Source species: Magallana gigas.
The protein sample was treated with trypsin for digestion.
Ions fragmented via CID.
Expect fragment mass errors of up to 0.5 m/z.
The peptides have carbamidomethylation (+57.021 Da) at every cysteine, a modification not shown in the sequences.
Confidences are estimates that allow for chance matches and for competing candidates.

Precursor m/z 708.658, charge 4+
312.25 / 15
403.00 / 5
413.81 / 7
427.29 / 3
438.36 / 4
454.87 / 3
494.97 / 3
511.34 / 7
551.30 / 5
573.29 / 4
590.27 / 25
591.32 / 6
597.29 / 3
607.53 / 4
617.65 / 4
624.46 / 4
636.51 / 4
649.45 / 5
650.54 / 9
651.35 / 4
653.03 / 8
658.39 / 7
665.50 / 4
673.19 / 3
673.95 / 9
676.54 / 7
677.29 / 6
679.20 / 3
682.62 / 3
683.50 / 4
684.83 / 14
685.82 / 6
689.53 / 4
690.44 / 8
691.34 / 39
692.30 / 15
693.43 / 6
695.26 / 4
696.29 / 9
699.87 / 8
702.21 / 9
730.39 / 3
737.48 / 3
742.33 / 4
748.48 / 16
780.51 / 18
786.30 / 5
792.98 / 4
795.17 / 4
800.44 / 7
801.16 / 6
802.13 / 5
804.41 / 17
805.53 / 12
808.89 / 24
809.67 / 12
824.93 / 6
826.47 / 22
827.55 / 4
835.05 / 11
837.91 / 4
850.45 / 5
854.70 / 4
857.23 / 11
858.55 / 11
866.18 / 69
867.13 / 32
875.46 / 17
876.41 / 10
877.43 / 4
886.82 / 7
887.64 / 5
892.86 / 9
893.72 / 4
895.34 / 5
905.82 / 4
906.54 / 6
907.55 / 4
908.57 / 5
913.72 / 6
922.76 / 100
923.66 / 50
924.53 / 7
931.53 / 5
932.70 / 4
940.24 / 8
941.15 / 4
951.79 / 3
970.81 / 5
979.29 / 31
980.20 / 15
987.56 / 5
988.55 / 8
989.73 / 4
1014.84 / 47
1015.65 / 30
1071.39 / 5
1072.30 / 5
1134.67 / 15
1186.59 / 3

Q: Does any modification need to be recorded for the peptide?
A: No.

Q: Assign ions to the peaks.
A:
- 312.25: y2 +HR
- 427.29: y3 +D
- 590.27: y4 +Y
- 691.34: y5 +T
- 804.41: y6 +L
- 875.46: y7 +A
- 988.55: y8 +L
- 684.83: y17+++
- 892.86: y23+++
- 665.50: b6
- 780.51: b7 +D
- 908.57: b8 +Q
- 866.18: b15++
- 922.76: b16++ +I
- 979.29: b17++ +L
- 1014.84: b18++ +A
- 748.48: b20+++ +LT
- 573.29: y4-NH3
- 591.32: y4 13C
- 692.30: y5 13C
- 876.41: y7 13C
- 989.73: y8 13C

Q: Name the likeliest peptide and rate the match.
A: RPVVVNDQIVIRPIMILALTYDHR - 0.99

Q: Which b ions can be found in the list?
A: b6, b7, b8, b15, b16, b17, b18 and b20.

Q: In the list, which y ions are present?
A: y2, y3, y4, y5, y6, y7, y8, y17 and y23.

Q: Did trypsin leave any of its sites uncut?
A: Missed cleavages: none.